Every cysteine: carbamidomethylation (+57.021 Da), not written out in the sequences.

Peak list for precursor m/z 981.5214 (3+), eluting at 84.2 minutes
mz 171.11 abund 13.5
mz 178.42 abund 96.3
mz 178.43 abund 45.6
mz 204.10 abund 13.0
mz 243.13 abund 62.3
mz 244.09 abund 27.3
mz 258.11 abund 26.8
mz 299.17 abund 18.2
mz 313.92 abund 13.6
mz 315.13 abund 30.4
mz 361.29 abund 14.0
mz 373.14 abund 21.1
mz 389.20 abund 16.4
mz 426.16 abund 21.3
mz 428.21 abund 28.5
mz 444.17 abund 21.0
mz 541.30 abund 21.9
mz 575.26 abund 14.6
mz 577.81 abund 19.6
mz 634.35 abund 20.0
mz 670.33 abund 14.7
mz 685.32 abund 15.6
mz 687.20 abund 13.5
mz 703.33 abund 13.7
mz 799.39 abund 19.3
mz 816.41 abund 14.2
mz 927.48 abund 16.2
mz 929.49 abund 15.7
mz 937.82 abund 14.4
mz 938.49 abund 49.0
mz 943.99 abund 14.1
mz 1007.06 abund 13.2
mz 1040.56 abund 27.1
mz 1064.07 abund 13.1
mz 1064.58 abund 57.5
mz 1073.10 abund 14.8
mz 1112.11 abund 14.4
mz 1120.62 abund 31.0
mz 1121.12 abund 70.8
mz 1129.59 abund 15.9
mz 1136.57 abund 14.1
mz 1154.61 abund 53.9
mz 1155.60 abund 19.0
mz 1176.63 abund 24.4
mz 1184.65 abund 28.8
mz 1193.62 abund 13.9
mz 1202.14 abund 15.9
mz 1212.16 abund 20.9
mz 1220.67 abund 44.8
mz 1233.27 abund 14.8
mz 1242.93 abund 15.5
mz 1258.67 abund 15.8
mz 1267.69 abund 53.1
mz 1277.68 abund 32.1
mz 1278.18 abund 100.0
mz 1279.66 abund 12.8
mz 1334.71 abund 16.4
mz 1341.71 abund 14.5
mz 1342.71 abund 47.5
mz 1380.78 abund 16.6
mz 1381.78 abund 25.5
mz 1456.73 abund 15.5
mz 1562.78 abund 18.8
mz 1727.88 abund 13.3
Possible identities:
1. VAQELEEKLNILNNNYKILQADQEL (99%)
Modified residues: none | Chemical formula: C129H212N34O44 | Error: +0.9 ppm | Matched intensity: 55% | Backbone bonds with an ion: 19 of 24 | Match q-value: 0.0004 | Protein match: Apolipoprotein L1 (APOL1, O14791) | Neutral mass: 2941.542 Da | Stretches of unproven order: V1-A2, Y16-K17, A21-D22, E24-L25
Peak annotations:
389.20 y3
575.26 y5
703.33 y6
816.41 y7
929.49 y8
1220.67 y10
1334.71 y11
1562.78 y13
171.11 b2
299.17 b3
428.21 b4
541.30 b5
670.33 b6
799.39 b7
927.48 b8
1040.56 b9
1154.61 b10
577.81 b10^2
1267.69 b11
634.35 b11^2
1380.78 b12
1064.07 b18^2
1120.62 b19^2
1184.65 b20^2
1277.68 b22^2
1341.71 b23^2
243.13 y2-H2O
685.32 y6-H2O
1112.11 b19-NH3^2
244.09 int. DQ
258.11 int. QE
315.13 int. QAD
373.14 int. DQE
444.17 int. ADQE
1121.12 b19^2+i
1381.78 b12+i

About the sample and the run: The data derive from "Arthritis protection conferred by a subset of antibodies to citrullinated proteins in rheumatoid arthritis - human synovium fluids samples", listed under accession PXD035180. The sample is from Homo sapiens. Sample conditions: material: synovial fluid, immunoprecipitated; clinical group: rheumatoid arthritis. Enzymatic digestion was performed using trypsin. Which instrument and fragmentation? Orbitrap Fusion Lumos and HCD.